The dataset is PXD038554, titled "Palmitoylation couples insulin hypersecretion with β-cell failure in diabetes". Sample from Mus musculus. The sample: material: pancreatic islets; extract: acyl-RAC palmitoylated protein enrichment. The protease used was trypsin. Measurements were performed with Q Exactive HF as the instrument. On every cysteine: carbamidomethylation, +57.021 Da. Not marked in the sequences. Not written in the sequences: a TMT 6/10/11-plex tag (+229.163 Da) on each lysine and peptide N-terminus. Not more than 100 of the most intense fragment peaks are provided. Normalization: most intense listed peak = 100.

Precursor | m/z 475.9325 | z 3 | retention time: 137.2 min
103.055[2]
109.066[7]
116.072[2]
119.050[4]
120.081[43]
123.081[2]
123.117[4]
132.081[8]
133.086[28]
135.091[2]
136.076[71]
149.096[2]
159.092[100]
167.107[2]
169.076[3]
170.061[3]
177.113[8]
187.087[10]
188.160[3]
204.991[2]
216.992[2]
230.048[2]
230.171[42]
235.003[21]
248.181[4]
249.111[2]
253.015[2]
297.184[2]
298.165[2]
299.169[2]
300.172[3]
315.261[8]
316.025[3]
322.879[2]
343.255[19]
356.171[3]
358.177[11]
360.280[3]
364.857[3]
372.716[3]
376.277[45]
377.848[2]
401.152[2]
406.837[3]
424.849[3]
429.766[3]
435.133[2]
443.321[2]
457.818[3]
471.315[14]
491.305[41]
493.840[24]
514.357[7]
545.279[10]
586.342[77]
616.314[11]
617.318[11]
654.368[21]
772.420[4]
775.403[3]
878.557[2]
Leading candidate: IQDWYDK (95%)
Chemical formula: C61[13C]8H102N12[15N]2O18
Theoretical neutral mass: 1424.7706 Da
Error: +3.6 ppm
Backbone bonds with an ion: 6 of 6
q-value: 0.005
Labelled peaks:
136.076 → imm Y
159.092 → imm W
230.171 → cleaved tag
315.261 → a1
343.255 → b1
376.277 → y1
443.321 → a2
471.315 → b2
491.305 → y2
586.342 → b3
654.368 → y3
772.420 → b4